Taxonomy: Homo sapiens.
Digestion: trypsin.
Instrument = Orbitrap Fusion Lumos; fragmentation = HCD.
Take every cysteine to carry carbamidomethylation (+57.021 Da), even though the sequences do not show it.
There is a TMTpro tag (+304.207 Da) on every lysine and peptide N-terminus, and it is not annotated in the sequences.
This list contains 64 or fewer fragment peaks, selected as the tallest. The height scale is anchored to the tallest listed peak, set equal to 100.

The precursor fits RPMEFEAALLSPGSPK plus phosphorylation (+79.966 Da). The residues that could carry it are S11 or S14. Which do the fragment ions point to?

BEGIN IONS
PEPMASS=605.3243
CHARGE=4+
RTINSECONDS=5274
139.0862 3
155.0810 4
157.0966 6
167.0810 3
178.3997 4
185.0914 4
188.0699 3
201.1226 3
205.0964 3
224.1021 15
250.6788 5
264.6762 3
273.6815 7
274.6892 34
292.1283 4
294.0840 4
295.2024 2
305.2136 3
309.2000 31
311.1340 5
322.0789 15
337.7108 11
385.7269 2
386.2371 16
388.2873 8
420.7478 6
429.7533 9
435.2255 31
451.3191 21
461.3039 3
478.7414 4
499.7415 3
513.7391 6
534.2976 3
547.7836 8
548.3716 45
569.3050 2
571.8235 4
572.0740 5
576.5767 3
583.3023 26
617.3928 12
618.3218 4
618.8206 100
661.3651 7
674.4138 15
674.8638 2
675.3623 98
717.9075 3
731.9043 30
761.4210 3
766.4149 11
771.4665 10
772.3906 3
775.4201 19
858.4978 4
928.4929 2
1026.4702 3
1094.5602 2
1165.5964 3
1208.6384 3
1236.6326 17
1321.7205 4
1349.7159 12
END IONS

S14 accounts for y5++ at 435.2255, y4+ at 772.3906 and b11++ at 775.4201, which S11 cannot do. The modified site is S14, giving RPMEFEAALLSPGS(+79.97)PK.

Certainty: 99%
Interpreted peaks:
155.08	internal PG
157.10	internal SP-CO
167.08	internal SP-H2O
185.09	internal SP
201.12	internal LS
274.69	y2++
305.21	whole tag
309.20	y3-H3PO4++
322.08	internal PGS(+79.97)
337.71	y4-H3PO4++
386.24	y5-H3PO4++
429.75	y6-H3PO4++
435.23	y5++
451.32	y1+
478.74	y6++
547.78	b6++
548.37	y2+
583.30	b7++
617.39	y3-H3PO4+
618.82	b8++
674.41	y4-H3PO4+
675.36	b9++
731.90	b10++
766.41	b11-H2O++
771.47	y5-H3PO4+
772.39	y4+
775.42	b11++
858.50	y6-H3PO4+
1094.56	b6+
1165.60	b7+
1208.64	a8+
1236.63	b8+
1321.72	a9+
1349.72	b9+